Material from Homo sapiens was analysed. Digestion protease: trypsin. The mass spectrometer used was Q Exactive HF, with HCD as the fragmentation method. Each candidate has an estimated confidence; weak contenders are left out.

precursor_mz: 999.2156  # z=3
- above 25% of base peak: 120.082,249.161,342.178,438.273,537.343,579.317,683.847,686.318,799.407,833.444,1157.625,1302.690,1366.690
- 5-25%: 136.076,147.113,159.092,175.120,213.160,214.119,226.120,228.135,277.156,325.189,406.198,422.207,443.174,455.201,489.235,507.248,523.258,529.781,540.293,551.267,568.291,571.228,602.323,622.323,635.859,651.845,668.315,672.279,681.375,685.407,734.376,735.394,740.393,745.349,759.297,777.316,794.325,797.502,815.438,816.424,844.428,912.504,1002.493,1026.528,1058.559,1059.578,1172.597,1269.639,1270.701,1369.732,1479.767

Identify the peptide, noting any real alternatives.
YIETLNVPGAVLVFLPGWNLIYTM(ox)QK
Probability correct: 99%

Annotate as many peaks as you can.
120.082 (immonium F) | 136.076 (immonium Y) | 147.113 (y1) | 159.092 (immonium W) | 213.160 (VL internal) | 214.119 (NV internal) | 226.120 (PGA internal) | 228.135 (LN internal) | 249.161 (a2) | 277.156 (b2) | 325.189 (VPGA internal) | 406.198 (b3) | 422.207 (y3) | 438.273 (PGAVL internal) | 489.235 (b4-H2O) | 507.248 (b4) | 523.258 (y4) | 537.343 (PGAVLV internal) | 568.291 (PGWNL internal) | 602.323 (b5-H2O) | 622.323 (y5-CH4SO) | 651.845 (y11-CH4SO 2+) | 668.315 (y5-H2O) | 681.375 (PGWNLI internal) | 683.847 (y11 2+) | 686.318 (y5) | 734.376 (b6) | 740.393 (y12 2+) | 799.407 (y6) | 815.438 (b7-H2O) | 816.424 (b7-NH3) | 833.444 (b7) | 1026.528 (y8) | 1058.559 (b10) | 1157.625 (b11) | 1269.639 (y10) | 1270.701 (b12) | 1302.690 (y11-CH4SO) | 1366.690 (y11) | 1479.767 (y12)